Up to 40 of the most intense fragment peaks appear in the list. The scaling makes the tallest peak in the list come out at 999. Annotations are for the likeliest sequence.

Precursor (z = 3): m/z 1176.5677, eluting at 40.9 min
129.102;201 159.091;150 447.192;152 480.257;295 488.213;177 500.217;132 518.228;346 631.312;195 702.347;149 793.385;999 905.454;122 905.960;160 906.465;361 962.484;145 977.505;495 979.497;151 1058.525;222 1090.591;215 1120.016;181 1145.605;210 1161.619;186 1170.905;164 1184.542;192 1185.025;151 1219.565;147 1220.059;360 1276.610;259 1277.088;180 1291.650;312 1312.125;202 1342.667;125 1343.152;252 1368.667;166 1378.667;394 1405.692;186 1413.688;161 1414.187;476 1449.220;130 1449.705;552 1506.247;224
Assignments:
y4+ 480.257
y7+ 793.385
y8+ 906.465
y9+ 977.505
y10+ 1090.591
y11+ 1161.619
y13+ 1405.692
y18++ 979.497
y25++ 1342.667
y27++ 1413.688
y28++ 1449.220
b4+ 447.192
b5+ 518.228
b6+ 631.312
b7+ 702.347
b24++ 1219.565
b5-H2O+ 500.217
p-NH3+++ 1170.905
b24++ iso1 1220.059
y27++ iso1 1414.187
Likeliest peptide: TCIEALAAACGHTQSLHTNSLDEAIALPTDFSAR
Conf.: very likely, 90%
Runners-up: none in contention
Modifications: none
Calculated mass: 3526.6821 Da
Precursor mass error: -0.2 ppm
Bond coverage: 13 of 33
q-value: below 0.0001
Source protein: methylmalonyl-CoA mutase (Amuc_1983, B2UNS8)
Taxon: Akkermansia muciniphila
Stretches of unproven order: T1-E4, C10-L16, H17-L21, D22-E23, P28-D30, F31-R34

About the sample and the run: The sample is from Akkermansia muciniphila ATCC BAA-835. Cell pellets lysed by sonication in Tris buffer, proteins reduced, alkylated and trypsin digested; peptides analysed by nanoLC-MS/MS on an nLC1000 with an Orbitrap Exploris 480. Digestion was done with trypsin. Spectra were recorded on Orbitrap Exploris 480 using HCD fragmentation.